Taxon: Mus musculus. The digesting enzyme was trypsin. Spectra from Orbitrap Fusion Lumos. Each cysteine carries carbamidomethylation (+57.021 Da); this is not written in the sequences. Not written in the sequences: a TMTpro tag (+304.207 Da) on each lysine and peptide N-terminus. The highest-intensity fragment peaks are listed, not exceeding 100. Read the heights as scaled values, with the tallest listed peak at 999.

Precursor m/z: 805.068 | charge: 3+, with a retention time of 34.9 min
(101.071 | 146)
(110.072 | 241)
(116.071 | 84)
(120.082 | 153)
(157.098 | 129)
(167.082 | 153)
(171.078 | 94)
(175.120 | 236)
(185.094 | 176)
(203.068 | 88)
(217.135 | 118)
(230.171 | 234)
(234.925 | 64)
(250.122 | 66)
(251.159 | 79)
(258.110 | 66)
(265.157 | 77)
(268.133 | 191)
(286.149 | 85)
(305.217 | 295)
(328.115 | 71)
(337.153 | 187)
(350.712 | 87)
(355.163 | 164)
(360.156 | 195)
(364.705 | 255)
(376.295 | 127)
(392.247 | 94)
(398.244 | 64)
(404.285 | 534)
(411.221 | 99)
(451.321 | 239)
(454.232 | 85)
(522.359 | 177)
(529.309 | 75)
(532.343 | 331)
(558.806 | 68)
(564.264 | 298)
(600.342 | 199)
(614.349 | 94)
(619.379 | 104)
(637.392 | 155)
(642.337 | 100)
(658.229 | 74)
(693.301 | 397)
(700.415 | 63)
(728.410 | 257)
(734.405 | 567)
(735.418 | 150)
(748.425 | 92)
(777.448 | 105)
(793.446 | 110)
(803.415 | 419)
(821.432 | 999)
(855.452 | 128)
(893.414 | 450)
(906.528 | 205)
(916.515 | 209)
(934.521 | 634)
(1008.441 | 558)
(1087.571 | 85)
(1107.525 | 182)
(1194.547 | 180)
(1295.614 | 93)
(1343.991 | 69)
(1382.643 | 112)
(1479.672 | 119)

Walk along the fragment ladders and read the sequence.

Precursor neutral mass is 2412.182 Da (m/z 805.068, charge state 3+).

y ladder, read from the C-terminal end, beginning with water plus a proton (19.018):
y1 175.120: +156.102 = R
y? 564.264: +389.144 = an unread stretch
y? 693.301: +129.037 = E
y? 893.414: +200.113 = tentatively L/I + S, or T + V, order unknown
y? 1008.441: +115.027 = D
y? 1107.525: +99.084 = V
y? 1194.547: +87.022 = S
y? 1295.614: +101.067 = T
y? 1382.643: +87.029 = S
Step from the final y ion to the whole peptide (MH+): 1030.55 = an unread stretch

The b series goes from the N-terminus, and its starting value is a proton (1.007):
b1 404.285: +403.278 = V with the terminal +304.21
b2 532.343: +128.058 = Q
b3 619.379: +87.036 = S
b4 734.405: +115.026 = D
b5 821.432: +87.027 = S
b6 934.521: +113.089 = L/I

Joining the ladders at b 934.521 and y 1382.643: 97.03 = P

That gives VQSDSLPSTSVD[200.113]E[389.144]R; these steps do not settle the rest. L stands for leucine or isoleucine, which have the same mass.

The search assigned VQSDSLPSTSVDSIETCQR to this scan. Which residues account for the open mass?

Gap 200.113 -> SI (200.116)
Gap 389.144 -> TC[Carbamidomethyl]Q (389.137)
Peptide mass: 2412.176 Da (calculated).

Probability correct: 0.99
Marked peaks: [(175.120, "y_1"), (564.264, "y_4"), (693.301, "y_5"), (893.414, "y_7"), (1008.441, "y_8"), (1107.525, "y_9"), (1194.547, "y_10"), (1295.614, "y_11"), (1382.643, "y_12"), (1479.672, "y_13"), (404.285, "b_1"), (532.343, "b_2"), (619.379, "b_3"), (734.405, "b_4"), (821.432, "b_5"), (934.521, "b_6"), (286.149, "y_2-NH3"), (803.415, "b_5-H2O"), (916.515, "b_6-H2O"), (376.295, "a_1"), (793.446, "a_5"), (906.528, "a_6"), (157.098, "int PS-CO"), (167.082, "int PS-H2O"), (185.094, "int PS"), (203.068, "int SD"), (101.071, "imm(Q)"), (305.217, "tag ion")]